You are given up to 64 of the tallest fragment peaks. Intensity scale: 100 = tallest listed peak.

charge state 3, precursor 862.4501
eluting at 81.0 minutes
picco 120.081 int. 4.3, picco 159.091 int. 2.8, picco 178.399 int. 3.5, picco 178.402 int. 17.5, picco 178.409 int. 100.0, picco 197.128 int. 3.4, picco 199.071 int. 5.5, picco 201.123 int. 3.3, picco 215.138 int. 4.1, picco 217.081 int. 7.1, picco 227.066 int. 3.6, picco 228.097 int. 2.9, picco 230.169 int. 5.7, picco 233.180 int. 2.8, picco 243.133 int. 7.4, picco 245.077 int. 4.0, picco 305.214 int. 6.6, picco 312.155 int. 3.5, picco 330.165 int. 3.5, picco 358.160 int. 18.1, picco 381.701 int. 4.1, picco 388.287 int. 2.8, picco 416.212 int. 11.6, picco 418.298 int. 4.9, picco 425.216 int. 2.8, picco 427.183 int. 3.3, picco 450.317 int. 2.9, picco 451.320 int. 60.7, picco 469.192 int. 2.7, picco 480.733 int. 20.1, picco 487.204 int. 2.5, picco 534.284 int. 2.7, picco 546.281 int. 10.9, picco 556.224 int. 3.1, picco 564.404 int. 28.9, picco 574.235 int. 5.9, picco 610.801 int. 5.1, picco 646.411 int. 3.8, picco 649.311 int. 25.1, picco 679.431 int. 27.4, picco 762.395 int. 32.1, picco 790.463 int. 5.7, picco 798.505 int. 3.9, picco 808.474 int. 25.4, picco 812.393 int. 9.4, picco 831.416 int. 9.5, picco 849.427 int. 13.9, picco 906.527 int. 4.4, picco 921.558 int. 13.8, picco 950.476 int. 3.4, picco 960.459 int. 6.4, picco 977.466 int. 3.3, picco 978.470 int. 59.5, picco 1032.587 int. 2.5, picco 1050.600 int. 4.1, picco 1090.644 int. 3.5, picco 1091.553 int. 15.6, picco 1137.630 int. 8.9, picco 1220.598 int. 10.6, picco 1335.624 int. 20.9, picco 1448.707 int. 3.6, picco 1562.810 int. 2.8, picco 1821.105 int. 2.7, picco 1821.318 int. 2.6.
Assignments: 451.320: y1 +K(tmtpro), 564.404: y2 +L, 679.431: y3 +D, 808.474: y4 +E, 921.558: y5 +L, 1050.600: y6 +E, 1137.630: y7 +S, 534.284: b2 +(tmtpro)-ND, 649.311: b3 +D, 762.395: b4 +I, 849.427: b5 +S, 978.470: b6 +E, 1091.553: b7 +L, 1220.598: b8 +E, 1335.624: b9 +D, 1448.707: b10 +L, 790.463: y4-H2O, 1032.587: y6-H2O, 831.416: b5-H2O, 960.459: b6-H2O, 950.476: a6, 199.071: internal SE-H2O, 201.123: internal IS, 215.138: internal EL-CO, 217.081: internal SE, 227.066: internal ED-H2O, 243.133: internal EL, 245.077: internal ED, 312.155: internal ISE-H2O, 330.165: internal ISE, 358.160: internal LED, 487.204: internal ELED, 305.214: cleaved tag
First choice: (tmtpro)-NDDISELEDLSELEDLK(tmtpro)
Chance of being right: 0.99
PTMs: a TMTpro tag on the N-terminus and a TMTpro tag on K17
Chemical formula: C98[13C]14H183N21[15N]4O43
Calculated mass: 2584.3253 Da
Mass error: +1.2 ppm
Explained intensity: 63%
Cleavages seen: 15 of 16
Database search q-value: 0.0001
Protein: SWI/SNF-related matrix-associated actin-dependent regulator of chromatin subfamily A containing DEAD/H box 1 (SMARCAD1, Q9H4L7)
Neutral mass: 2584.328 Da
Order not shown by the fragments: N1-D2

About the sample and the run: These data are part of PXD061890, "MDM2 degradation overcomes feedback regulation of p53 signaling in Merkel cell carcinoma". Species: Homo sapiens. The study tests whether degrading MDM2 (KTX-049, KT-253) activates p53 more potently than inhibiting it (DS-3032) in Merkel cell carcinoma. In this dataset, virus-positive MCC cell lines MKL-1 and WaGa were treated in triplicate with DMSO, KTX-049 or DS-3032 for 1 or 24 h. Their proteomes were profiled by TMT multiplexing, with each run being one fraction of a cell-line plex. The proteins had been digested by trypsin. The peptide ions were fragmented by HCD; the mass spectrometer was Orbitrap Fusion Lumos.